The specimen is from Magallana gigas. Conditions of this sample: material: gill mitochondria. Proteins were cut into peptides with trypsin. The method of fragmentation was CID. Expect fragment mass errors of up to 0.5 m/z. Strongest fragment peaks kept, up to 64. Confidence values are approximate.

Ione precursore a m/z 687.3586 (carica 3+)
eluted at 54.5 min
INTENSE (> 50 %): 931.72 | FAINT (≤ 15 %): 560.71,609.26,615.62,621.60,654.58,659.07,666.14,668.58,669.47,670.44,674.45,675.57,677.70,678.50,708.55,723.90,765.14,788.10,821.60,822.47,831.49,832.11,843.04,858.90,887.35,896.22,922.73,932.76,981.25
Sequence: VVAESQTEISEVEQDLKR [99%]
Chemical formula: C86H146N24O34
Precursor error: +5.2 ppm
Intensity explained: 65%
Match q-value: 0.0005
Order taken from the database: S5-R18
Marked peaks: 831.49 is y14++, 896.22 is y15++, 931.72 is y16++, 981.25 is y17++